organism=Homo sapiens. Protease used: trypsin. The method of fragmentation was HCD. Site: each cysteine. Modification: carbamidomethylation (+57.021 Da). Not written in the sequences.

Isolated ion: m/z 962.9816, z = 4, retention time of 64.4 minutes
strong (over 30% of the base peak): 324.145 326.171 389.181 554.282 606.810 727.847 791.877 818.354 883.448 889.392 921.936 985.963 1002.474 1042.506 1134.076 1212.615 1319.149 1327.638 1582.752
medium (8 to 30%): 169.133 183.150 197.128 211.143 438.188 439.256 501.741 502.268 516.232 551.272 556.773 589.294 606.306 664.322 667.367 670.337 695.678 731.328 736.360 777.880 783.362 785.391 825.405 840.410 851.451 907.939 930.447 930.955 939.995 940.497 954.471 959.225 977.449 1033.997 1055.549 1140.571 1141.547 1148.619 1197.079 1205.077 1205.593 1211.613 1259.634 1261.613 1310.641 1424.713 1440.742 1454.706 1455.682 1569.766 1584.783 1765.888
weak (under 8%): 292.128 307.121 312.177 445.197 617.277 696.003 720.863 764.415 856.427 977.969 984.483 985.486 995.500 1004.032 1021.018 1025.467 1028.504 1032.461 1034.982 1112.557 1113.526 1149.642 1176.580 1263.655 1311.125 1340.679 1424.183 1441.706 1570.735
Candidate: WHNLPAHQGAVQDQPYQLPVEIDPLIASNTGM[Oxidation]HR
Confidence: 0.99
Modifications: oxidation on M32 | Monoisotopic mass: 3847.8853 Da | Share of listed intensity explained: 83% | Bonds covered: 25 of 33 | Protein: Lipopolysaccharide-responsive and beige-like anchor protein (LRBA, P50851)
Peak labels:
169.13,PV-CO internal
183.15,LP-CO internal
197.13,PV internal
211.14,LP internal
292.13,YQ internal
312.18,y2
324.15,b2
326.17,PVE internal
389.18,QPY internal
438.19,b3
439.26,LPVE internal
445.20,y8++
501.74,y9++
502.27,PYQL internal
516.23,y4
551.27,b4
554.28,PVEID internal
556.77,b10++
589.29,y16+++
606.31,b11++
606.81,y11++
617.28,y5
664.32,y12++
670.34,b12++
720.86,y13++
727.85,b13++
731.33,y6
783.36,b14-NH3++
785.39,y14++
791.88,b14++
818.35,y7
840.41,b15++
851.45,y16-CH4SO++
856.43,b7
883.45,y16++
889.39,y8
921.94,b16++
940.00,y17++
940.50,y17++ isotope
977.45,b17-NH3++
984.48,b8
985.49,b8 isotope
985.96,b17++
995.50,y18-NH3++
1002.47,y9
1004.03,y18++
1034.00,b18-NH3++
1042.51,b18++
1134.08,y20++
1140.57,b20++
1148.62,y11-CH4SO
1205.08,b21++
1211.61,b11
1212.62,y11
1261.61,b22++
1311.13,y23-NH3++
1319.15,b23++
1327.64,y12
1424.18,y26-H2O++
1424.71,y26-NH3++
1440.74,y13
1454.71,b13
1569.77,y14
1582.75,b14
1765.89,y16